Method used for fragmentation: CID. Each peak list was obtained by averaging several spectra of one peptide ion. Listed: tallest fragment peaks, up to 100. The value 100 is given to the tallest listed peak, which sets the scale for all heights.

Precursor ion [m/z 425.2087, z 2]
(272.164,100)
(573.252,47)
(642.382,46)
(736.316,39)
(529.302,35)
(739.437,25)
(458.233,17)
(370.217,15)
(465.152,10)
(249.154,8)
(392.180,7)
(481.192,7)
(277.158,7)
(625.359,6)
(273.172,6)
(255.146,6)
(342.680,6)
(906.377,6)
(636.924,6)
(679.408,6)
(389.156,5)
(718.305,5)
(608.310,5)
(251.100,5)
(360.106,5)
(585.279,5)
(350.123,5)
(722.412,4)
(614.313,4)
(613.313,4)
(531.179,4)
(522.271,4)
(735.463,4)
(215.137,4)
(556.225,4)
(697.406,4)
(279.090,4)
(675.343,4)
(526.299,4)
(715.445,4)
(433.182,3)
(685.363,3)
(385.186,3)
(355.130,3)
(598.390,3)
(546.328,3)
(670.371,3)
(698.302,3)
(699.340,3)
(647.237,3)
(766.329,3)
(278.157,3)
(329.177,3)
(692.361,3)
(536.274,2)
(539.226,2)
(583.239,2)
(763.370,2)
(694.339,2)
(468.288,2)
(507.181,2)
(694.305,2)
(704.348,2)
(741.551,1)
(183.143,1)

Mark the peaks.
272.16,y2
573.25,y5
736.32,y6
458.23,y4
465.15,internal-YDAD
249.15,a2
392.18,b3
277.16,b2
273.17,y2+i
255.15,y2-NH3
718.31,y6-H2O
251.10,internal-YD-CO
556.23,y5-NH3
279.09,internal-YD
278.16,b2+i

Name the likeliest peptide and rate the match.
LYDADPR (very strong, 98%)

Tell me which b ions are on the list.
b2 and b3.

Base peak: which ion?
The peak at m/z 272.164 is the ion y2, which here means the last 2 residues (PR), charge 1+.